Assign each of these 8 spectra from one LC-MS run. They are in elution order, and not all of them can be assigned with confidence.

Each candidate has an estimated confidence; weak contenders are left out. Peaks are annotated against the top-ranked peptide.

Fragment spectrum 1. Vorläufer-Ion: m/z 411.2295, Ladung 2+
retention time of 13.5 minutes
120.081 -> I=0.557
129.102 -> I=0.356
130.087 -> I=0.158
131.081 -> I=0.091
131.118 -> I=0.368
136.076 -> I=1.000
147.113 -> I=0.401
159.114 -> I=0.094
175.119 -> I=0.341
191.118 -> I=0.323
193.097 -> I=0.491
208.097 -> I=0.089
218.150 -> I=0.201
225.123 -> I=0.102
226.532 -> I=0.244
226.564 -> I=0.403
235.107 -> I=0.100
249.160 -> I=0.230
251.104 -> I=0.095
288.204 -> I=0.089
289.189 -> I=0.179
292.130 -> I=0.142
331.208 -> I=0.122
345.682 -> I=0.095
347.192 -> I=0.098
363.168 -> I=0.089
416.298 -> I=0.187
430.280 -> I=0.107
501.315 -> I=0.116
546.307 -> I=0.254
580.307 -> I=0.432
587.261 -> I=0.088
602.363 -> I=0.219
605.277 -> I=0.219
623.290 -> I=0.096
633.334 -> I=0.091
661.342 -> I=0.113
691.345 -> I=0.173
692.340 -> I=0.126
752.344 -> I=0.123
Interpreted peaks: 147.113 is y1; 218.150 is y2; 289.189 is y3; 580.307 is y6; 129.102 is y1-H2O; 130.087 is y1-NH3; 691.345 is y7-NH3; 225.123 is b2-NH3; 292.130 is int(GAY); 363.168 is int(GAYA); 136.076 is imm(Y)
Best match: LQGAYAAK
Match confidence: 99%

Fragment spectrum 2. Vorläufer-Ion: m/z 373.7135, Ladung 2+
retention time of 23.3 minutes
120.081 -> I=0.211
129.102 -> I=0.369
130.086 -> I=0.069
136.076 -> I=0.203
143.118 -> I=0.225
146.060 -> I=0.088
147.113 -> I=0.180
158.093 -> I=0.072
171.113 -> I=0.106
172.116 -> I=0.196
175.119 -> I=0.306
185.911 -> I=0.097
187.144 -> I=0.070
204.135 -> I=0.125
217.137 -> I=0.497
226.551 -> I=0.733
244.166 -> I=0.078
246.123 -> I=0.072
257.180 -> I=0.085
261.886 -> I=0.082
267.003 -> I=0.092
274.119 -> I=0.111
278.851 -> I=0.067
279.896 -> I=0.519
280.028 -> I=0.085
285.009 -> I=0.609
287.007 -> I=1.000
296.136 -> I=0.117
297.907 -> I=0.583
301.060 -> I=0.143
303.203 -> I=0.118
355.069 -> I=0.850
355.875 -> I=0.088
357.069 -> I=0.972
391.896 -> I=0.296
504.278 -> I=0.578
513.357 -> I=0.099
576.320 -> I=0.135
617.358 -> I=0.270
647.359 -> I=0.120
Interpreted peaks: 147.113 is y1; 204.135 is y2; 303.203 is y3; 576.320 is y5; 647.359 is y6; 171.113 is b2; 129.102 is y1-H2O; 130.086 is y1-NH3; 143.118 is a2
Best match: VASWVGK
Match confidence: 90%

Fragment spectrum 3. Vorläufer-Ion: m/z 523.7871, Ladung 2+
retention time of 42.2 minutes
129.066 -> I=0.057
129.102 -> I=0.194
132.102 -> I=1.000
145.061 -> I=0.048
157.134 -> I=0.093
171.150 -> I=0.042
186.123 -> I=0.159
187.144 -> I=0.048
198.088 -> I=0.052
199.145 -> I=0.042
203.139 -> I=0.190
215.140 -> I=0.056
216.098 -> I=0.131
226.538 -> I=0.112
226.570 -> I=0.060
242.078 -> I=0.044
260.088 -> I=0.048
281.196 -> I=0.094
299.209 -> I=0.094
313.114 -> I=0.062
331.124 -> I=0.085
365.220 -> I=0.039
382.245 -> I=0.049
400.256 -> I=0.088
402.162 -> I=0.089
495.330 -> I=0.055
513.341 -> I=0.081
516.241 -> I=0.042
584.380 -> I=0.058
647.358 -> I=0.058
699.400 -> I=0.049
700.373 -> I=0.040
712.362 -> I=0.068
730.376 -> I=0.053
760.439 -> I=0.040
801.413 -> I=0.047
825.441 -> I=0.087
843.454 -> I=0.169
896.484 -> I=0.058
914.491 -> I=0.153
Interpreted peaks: 647.358 is y6; 760.439 is y7; 129.066 is b2; 216.098 is b3; 129.102 is y1-H2O; 198.088 is b3-H2O
Best match: AGSALNLMAAK
Match confidence: 90%
Likely co-fragmented peptide: GKITIADSGAI (2+), giving 132.102 is y1; 186.123 is b2; 203.139 is y2; 299.209 is b3; 400.256 is b4; 513.341 is b5; 584.380 is b6; 699.400 is b7; 843.454 is b9; 914.491 is b10

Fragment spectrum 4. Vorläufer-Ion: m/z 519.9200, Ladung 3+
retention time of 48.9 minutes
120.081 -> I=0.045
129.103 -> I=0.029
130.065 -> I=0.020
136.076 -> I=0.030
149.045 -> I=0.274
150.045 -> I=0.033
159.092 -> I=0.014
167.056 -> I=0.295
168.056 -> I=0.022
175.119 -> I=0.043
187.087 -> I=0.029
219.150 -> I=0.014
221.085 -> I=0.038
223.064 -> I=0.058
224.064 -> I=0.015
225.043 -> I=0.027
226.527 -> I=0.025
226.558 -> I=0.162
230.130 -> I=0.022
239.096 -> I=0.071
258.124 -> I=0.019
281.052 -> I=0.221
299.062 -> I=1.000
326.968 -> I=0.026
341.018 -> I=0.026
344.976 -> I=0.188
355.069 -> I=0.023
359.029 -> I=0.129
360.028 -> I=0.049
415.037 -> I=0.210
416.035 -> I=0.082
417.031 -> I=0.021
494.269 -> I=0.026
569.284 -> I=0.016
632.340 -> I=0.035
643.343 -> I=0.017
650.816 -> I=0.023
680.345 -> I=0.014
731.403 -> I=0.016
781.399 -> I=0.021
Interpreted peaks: 175.119 is y1; 632.340 is y6; 731.403 is y7; 569.284 is y11^2; 650.816 is y12^2; 258.124 is b2; 230.130 is a2; 136.076 is imm(Y); 159.092 is imm(W)
Best match: AWYGPDHVSLAADR
Match confidence: 90%

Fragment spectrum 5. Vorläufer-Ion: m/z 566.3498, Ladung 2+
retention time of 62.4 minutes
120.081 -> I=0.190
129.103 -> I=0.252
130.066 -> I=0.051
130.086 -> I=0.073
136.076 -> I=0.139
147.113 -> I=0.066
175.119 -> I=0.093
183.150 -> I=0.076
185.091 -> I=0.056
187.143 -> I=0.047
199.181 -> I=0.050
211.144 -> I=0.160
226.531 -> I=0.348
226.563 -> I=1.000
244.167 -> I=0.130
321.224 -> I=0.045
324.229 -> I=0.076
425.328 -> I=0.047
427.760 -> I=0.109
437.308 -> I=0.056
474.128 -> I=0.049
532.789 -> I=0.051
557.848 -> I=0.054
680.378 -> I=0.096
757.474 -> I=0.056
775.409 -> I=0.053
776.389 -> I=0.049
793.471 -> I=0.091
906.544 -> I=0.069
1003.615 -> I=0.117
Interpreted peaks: 147.113 is y1; 680.378 is y5; 793.471 is y6; 906.544 is y7; 1003.615 is y8; 129.103 is y1-H2O; 130.086 is y1-NH3; 321.224 is b3-H2O; 120.081 is imm(F)
Best match: KPLIIFWSK
Match confidence: 99%

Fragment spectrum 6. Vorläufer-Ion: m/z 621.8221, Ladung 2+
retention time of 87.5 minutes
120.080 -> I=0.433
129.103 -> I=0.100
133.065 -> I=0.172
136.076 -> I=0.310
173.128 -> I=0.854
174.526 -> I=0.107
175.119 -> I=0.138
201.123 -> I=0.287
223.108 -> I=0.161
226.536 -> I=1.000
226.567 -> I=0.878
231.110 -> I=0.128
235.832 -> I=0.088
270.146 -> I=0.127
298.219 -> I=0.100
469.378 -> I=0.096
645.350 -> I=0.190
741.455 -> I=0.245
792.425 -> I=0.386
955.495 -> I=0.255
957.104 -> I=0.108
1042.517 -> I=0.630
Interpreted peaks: 175.119 is y1; 645.350 is y5; 792.425 is y6; 955.495 is y7; 1042.517 is y8; 201.123 is b2; 270.146 is b3-H2O; 173.128 is a2; 120.080 is imm(F); 136.076 is imm(Y)
Best match: SLSYFEDLLR
Match confidence: 99%

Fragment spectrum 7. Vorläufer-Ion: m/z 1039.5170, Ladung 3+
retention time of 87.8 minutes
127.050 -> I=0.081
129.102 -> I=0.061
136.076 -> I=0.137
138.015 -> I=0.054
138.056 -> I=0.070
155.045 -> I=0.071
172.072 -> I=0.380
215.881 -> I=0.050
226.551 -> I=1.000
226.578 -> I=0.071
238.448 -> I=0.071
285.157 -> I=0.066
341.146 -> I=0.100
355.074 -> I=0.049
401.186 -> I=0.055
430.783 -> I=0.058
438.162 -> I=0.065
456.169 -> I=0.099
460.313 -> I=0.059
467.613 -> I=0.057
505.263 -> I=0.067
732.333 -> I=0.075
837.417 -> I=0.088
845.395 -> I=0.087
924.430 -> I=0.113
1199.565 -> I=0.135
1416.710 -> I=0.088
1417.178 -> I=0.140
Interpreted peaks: 505.263 is y5; 837.417 is y8; 924.430 is y9; 1199.565 is y11; 1416.710 is y25^2; 172.072 is b2; 285.157 is b3; 129.102 is y1-H2O; 155.045 is b2-NH3; 341.146 is int(PGAD); 136.076 is imm(Y)
Best match: GNLPGADDLYIKQYQQLFQSGQFSEAAK
Match confidence: 60%

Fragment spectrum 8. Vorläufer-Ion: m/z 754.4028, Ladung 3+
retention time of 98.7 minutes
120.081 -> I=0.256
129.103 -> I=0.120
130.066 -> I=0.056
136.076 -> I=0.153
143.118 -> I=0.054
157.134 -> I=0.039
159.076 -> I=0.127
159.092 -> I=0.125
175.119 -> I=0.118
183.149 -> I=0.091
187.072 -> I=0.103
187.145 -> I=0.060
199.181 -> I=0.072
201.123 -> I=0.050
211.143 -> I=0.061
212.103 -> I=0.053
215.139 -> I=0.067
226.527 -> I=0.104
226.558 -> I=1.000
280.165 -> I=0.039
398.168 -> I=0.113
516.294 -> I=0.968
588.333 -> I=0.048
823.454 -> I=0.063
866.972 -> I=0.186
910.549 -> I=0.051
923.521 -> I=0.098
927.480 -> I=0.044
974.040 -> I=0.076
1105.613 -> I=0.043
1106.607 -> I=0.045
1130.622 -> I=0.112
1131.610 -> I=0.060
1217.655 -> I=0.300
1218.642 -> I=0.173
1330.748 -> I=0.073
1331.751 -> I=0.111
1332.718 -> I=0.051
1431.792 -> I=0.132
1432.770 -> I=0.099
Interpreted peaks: 175.119 is y1; 516.294 is y4; 823.454 is y14^2; 866.972 is y15^2; 923.521 is y16^2; 974.040 is y17^2; 187.072 is b2; 398.168 is b4-H2O; 159.076 is a2; 187.145 is int(TL-CO); 201.123 is int(LS); 215.139 is int(TL); 120.081 is imm(F); 136.076 is imm(Y)
Best match: DAQTLSGYVLEALRLDPPFR
Match confidence: 90%

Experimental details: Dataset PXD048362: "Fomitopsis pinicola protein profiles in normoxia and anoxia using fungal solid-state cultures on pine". Biological source: Fomitopsis pinicola. The peptides result from digestion with trypsin. Spectra from Orbitrap Exploris 480.